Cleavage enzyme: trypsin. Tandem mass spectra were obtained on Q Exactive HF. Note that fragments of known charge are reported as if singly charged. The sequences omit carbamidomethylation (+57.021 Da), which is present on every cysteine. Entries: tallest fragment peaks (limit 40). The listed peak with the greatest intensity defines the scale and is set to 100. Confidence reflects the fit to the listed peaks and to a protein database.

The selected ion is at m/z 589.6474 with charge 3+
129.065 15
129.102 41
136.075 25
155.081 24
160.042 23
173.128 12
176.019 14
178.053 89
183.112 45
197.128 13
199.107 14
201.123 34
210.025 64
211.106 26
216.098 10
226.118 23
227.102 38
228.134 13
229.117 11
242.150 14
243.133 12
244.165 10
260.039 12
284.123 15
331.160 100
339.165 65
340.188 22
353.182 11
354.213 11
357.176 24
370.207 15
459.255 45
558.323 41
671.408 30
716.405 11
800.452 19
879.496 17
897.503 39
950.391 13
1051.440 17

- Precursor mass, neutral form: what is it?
  It is 1765.920 Da, since (m/z − 1.00728) × 3 gives that value.

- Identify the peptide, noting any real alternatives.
  EVQLQQSGPELVKPGAS
How sure: 0.99

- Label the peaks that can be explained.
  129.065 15 internal GA
129.102 41 ?
136.075 25 ?
155.081 24 internal GP
160.042 23 ?
173.128 12 ?
176.019 14 ?
178.053 89 ?
183.112 45 ?
197.128 13 ?
199.107 14 internal PE-CO
201.123 34 a2
210.025 64 ?
211.106 26 b2-H2O
216.098 10 y3-H2O
226.118 23 internal PGA
227.102 38 internal PE
228.134 13 internal VQ
229.117 11 b2
242.150 14 internal QL
243.133 12 internal EL
244.165 10 ?
260.039 12 ?
284.123 15 internal GPE
331.160 100 y4
339.165 65 b3-H2O
340.188 22 internal PEL
353.182 11 ?
354.213 11 internal KPGA
357.176 24 b3
370.207 15 internal QLQ
459.255 45 y5
558.323 41 y6
671.408 30 y7
716.405 11 ?
800.452 19 y8
879.496 17 y9-H2O
897.503 39 y9
950.391 13 ?
1051.440 17 ?

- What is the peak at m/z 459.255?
  Peak at m/z 459.255, assigned y5: the last 5 residues (KPGAS), charge 1+.

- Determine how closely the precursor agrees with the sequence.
  From the calculated m/z, 589.6476, an error of -0.4 ppm follows.

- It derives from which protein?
  Ig heavy chain V region AC38 205.12 (P06330), residues 1 to 17; number of other genes with the same peptide: 15.